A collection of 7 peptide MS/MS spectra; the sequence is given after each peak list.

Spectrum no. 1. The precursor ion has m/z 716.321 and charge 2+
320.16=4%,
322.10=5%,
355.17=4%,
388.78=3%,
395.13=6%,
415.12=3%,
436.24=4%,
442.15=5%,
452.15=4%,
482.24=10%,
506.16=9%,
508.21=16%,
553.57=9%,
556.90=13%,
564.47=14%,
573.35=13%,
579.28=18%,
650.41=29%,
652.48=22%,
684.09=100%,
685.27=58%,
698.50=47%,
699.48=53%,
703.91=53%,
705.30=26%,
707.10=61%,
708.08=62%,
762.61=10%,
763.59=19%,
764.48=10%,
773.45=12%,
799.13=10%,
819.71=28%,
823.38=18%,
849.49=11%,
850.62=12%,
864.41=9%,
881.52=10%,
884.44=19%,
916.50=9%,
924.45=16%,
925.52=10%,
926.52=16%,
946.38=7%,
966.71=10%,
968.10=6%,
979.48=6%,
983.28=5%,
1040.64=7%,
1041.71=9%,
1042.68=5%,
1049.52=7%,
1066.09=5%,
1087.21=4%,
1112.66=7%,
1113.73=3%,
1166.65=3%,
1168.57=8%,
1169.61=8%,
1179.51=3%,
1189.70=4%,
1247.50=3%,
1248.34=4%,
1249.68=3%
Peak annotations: {"320.16": "b3", "322.10": "y2", "506.16": "b5", "508.21": "y3", "556.90": "y9++", "579.28": "y4", "650.41": "y5", "707.10": "precursor-H2O++", "763.59": "y6", "764.48": "y6 isotope", "924.45": "b9", "925.52": "b9 isotope", "926.52": "y7", "1041.71": "y8", "1042.68": "y8 isotope", "1112.66": "y9", "1113.73": "y9 isotope", "1247.50": "b11"}
Call: M[Oxidation]GDADYLAAWHR[Label:13C(6)15N(4)]
Conf.: very high
Other possibilities: nothing close

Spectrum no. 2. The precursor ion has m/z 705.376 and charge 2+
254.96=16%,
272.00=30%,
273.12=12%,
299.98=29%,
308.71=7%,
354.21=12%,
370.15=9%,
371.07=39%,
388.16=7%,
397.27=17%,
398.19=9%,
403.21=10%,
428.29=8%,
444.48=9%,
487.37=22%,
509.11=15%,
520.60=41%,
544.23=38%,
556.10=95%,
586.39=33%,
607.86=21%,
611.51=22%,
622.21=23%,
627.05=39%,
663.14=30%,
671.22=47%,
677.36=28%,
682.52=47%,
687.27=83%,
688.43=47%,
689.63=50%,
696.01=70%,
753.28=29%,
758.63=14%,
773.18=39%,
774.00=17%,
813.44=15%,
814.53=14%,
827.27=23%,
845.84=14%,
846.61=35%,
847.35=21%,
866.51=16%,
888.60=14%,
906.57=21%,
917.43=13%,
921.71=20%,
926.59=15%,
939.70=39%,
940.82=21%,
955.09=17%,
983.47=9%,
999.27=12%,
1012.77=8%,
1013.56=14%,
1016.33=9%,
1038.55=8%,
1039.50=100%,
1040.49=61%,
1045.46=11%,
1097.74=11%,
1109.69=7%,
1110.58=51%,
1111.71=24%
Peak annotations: {"272.00": "a2", "299.98": "y2 or b2", "371.07": "b3", "397.27": "y3", "520.60": "y9++", "544.23": "y4", "556.10": "y10++", "622.21": "b6-H2O", "696.01": "precursor-H2O++", "753.28": "b7", "827.27": "y7", "866.51": "b8", "1013.56": "b9", "1039.50": "y9", "1040.49": "y9 isotope", "1110.58": "y10", "1111.71": "y10 isotope"}
Call: WLAPDGLIFPDR[Label:13C(6)15N(4)]
Conf.: very high
Other possibilities: nothing close

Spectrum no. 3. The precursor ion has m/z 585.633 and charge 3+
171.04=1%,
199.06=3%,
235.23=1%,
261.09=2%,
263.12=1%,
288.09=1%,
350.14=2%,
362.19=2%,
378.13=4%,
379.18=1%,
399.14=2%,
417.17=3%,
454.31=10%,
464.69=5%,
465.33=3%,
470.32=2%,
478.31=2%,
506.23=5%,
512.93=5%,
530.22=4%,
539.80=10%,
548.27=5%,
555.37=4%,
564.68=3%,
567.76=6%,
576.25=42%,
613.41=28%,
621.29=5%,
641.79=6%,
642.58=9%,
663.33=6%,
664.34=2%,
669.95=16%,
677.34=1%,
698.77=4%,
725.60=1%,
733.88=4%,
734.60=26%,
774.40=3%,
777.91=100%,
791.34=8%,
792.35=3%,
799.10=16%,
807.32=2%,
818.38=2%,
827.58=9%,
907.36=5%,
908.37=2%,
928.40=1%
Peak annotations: {"417.17": "b4", "530.22": "b5", "539.80": "y10++", "567.76": "b11-H2O++", "613.41": "y11++", "669.95": "y12++", "734.60": "y13++", "799.10": "y14++", "827.58": "y15++"}
Call: TGEEIFGTIGM[Oxidation]R[Label:13C(6)15N(4)]PNAK[Label:13C(6)15N(2)]
Conf.: very high
Other possibilities: nothing close

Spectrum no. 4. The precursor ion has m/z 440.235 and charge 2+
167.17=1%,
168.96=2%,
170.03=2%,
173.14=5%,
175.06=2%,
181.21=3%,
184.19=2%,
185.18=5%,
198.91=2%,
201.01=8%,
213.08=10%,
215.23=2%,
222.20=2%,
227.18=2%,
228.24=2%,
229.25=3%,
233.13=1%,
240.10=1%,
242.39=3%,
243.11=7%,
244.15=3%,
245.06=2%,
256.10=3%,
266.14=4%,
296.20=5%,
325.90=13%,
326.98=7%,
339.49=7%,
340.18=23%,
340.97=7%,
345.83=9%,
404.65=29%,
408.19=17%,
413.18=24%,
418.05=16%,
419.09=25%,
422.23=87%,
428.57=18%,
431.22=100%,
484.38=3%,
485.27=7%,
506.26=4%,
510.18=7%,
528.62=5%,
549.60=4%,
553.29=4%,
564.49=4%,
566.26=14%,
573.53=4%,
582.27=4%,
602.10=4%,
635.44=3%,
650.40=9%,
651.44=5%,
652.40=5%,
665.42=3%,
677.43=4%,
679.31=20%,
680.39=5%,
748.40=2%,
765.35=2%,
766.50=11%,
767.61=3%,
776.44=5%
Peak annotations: {"173.14": "a2", "185.18": "y1", "201.01": "b2", "256.10": "y2", "296.20": "b3-H2O", "340.18": "y5++", "419.09": "y3", "431.22": "precursor-H2O++", "566.26": "y4", "677.43": "b6-H2O", "679.31": "y5", "680.39": "y5 isotope", "748.40": "y6-H2O", "766.50": "y6", "767.61": "y6 isotope"}
Call: LSLM[Oxidation]YAR[Label:13C(6)15N(4)]
Conf.: very high
Other possibilities: nothing close

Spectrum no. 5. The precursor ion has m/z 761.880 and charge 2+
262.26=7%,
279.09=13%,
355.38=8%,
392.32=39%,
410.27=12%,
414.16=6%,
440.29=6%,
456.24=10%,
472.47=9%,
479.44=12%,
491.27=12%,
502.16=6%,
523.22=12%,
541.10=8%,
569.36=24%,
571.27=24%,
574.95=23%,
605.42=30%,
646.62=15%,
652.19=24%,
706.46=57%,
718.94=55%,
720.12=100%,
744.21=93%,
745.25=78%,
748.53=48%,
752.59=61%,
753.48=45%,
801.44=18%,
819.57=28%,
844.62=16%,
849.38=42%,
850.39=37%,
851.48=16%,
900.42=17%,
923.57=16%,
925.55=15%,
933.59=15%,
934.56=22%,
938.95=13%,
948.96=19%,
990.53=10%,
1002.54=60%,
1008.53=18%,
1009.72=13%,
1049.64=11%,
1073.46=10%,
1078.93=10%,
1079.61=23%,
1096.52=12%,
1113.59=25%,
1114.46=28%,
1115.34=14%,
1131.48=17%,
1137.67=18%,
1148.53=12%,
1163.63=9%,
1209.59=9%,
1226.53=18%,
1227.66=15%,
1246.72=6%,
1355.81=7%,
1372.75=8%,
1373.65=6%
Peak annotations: {"262.26": "y2-NH3", "279.09": "y2", "392.32": "y3", "410.27": "y7++", "456.24": "b4-H2O", "491.27": "y4", "571.27": "b5-H2O", "605.42": "y5", "706.46": "y6", "752.59": "precursor-H2O++", "819.57": "y7", "900.42": "b8-H2O", "934.56": "y8", "1049.64": "y9", "1113.59": "b10-H2O", "1114.46": "b10-NH3", "1115.34": "b10-NH3 isotope", "1131.48": "b10", "1163.63": "y10", "1226.53": "b11-H2O", "1227.66": "b11-H2O isotope", "1355.81": "b12-NH3", "1372.75": "b12", "1373.65": "b12 isotope"}
Call: ETENDDLTNVIQK[Label:2H(4)]
Conf.: very high
Other possibilities: nothing close

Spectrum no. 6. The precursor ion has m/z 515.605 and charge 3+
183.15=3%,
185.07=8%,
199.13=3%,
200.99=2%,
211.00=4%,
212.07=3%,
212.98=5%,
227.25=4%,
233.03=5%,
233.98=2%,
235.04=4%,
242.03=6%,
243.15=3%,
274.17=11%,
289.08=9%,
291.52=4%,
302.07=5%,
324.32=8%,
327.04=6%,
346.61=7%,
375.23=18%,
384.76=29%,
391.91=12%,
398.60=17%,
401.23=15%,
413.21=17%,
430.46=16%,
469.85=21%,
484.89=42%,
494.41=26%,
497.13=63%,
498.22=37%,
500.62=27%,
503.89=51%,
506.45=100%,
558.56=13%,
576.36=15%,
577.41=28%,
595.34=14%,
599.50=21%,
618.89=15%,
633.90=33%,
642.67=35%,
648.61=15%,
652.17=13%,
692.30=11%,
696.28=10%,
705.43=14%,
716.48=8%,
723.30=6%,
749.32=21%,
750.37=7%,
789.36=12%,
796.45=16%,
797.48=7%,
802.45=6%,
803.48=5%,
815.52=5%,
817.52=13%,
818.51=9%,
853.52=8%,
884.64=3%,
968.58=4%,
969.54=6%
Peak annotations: {"199.13": "a2", "227.25": "b2", "289.08": "b5++ or y4++", "302.07": "y2", "375.23": "y6++", "398.60": "b7++", "413.21": "y3-NH3", "430.46": "y3", "484.89": "b9++", "558.56": "b10++ or b5-H2O", "576.36": "b5", "577.41": "y4", "692.30": "y5", "696.28": "b12++", "716.48": "y12++", "749.32": "y6", "750.37": "y6 isotope", "796.45": "b7", "797.48": "b7 isotope", "853.52": "b8", "968.58": "b9", "969.54": "y8"}
Call: LLHIVGYGDFQM[Oxidation]K[Label:13C(6)15N(2)]
Conf.: very high
Other possibilities: nothing close

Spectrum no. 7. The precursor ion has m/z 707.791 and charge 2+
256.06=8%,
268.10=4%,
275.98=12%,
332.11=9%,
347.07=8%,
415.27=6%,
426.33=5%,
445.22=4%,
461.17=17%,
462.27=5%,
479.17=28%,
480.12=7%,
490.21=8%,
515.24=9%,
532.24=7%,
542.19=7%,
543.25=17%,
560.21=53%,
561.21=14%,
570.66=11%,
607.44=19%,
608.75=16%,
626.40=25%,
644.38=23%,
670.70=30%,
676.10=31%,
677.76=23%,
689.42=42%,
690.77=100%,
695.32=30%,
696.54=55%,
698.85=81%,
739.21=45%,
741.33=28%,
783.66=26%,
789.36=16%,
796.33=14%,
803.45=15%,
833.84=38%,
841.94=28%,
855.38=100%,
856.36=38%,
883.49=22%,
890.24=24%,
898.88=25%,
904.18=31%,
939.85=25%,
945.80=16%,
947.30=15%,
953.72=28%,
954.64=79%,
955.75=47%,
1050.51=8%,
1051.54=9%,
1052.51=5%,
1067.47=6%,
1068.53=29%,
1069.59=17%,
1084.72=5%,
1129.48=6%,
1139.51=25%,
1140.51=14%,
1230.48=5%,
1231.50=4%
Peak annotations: {"275.98": "b2", "332.11": "y2", "347.07": "b3", "461.17": "b4", "479.17": "y3", "480.12": "y3 isotope", "532.24": "a5", "542.19": "b5-H2O", "543.25": "b5-NH3", "560.21": "b5", "561.21": "b5 isotope", "626.40": "y4", "698.85": "precursor-H2O++", "741.33": "y5", "789.36": "b7", "855.38": "y6", "856.36": "y6 isotope", "954.64": "y7", "955.75": "y7 isotope", "1050.51": "y8-H2O", "1068.53": "y8", "1069.59": "y8 isotope", "1139.51": "y9", "1140.51": "y9 isotope", "1230.48": "b10", "1231.50": "b10 isotope"}
Call: DC[Carbamidomethyl]ANVNDFFM[Oxidation]R[Label:13C(6)15N(4)]
Conf.: very high
Other possibilities: nothing close

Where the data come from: The sample under study is from Homo sapiens. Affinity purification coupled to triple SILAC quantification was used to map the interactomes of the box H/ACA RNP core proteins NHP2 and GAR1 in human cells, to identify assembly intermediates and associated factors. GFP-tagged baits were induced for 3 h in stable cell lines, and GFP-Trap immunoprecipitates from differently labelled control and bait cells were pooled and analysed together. Protease: trypsin. The spectra were recorded on LTQ Orbitrap Elite. Low-resolution MS/MS; allow 0.5 m/z on fragment masses.